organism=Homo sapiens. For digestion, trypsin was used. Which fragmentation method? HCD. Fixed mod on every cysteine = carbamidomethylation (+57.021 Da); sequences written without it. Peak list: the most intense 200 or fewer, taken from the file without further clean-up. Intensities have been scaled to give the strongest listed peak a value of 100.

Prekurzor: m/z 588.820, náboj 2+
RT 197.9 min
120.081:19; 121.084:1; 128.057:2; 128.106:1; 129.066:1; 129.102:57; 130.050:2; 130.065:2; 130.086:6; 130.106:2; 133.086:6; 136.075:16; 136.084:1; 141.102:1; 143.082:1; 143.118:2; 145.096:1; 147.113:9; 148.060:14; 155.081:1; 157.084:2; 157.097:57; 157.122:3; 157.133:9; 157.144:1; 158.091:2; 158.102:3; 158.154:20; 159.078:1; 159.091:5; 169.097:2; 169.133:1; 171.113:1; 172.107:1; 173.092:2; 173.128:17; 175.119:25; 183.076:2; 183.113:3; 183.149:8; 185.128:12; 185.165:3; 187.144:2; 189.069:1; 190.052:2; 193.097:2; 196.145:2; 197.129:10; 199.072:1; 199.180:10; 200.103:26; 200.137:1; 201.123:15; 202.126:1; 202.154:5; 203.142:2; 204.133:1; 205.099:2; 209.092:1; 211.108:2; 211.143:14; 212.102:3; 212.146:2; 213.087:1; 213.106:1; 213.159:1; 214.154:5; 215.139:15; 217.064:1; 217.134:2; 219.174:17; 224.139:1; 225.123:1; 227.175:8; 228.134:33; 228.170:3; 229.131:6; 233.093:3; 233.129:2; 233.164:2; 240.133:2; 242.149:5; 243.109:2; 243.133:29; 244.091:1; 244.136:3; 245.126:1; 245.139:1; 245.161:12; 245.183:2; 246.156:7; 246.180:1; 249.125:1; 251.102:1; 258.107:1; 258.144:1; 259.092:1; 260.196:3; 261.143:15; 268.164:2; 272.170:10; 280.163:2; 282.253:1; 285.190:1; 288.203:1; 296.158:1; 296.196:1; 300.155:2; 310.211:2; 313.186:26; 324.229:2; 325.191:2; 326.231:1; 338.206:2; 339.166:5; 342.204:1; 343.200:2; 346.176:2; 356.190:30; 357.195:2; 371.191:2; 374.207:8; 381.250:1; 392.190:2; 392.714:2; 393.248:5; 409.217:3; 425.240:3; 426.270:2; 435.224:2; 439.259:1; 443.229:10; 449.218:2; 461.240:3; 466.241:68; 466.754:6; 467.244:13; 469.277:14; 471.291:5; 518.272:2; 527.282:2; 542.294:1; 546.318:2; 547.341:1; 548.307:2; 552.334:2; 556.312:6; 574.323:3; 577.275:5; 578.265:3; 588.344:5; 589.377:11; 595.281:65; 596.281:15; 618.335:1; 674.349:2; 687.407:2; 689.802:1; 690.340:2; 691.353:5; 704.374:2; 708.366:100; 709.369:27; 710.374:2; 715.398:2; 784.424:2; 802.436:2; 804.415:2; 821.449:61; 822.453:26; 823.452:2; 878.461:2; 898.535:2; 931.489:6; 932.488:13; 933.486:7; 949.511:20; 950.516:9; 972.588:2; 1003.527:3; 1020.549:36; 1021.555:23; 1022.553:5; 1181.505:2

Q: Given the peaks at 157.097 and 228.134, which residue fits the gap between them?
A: The spacing comes out at 71.037. That corresponds to alanine (A), residue mass 71.037.

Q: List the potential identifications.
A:
- [+43.0058]-LAQLLEGYAR: confident

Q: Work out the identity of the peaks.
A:
y6: 708.366
y4: 466.241
y5: 595.281
y7: 821.449
b1: 157.097
a1: 129.102
y9: 1020.549
b2: 228.134
b3: 356.190
int LE: 243.133
y6+i: 709.369
y7+i: 822.453
int AQL: 313.186
int AQ: 200.103
y1: 175.119
y9+i: 1021.555
y8: 949.511
imm Y: 136.075
y5+i: 596.281
int LE-CO: 215.139
b4: 469.277
y8-NH3: 932.488
y4+i: 467.244
int LL-CO: 199.180
y8+i: 950.516
int LL: 227.175
y8-NH3+i: 933.486
y2: 246.156
b8: 931.489
y2-NH3: 229.131
y5-H2O: 577.275
int QL: 242.149
b3-NH3: 339.166
int QL-CO: 214.154
y9+2i: 1022.553
int LE+i: 244.136
y3: 409.217
y9-NH3: 1003.527
y6-NH3²⁺: 346.176
int AQLL: 426.270
y7+2i: 823.452
y6+2i: 710.374
int LEG: 300.155
b3+i: 357.195
y7-NH3: 804.415
y4-NH3: 449.218
y3-NH3: 392.190
y1-NH3: 158.091
int LE-H2O: 225.123
int AQ-CO: 172.107
int LE+2i: 245.139
a2: 200.137

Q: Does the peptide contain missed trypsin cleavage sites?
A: No site was missed.

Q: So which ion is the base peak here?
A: At m/z 708.366: y6, corresponding to the last 6 residues (LEGYAR), charge 1+.

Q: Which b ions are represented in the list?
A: b1, b2, b3, b4 and b8.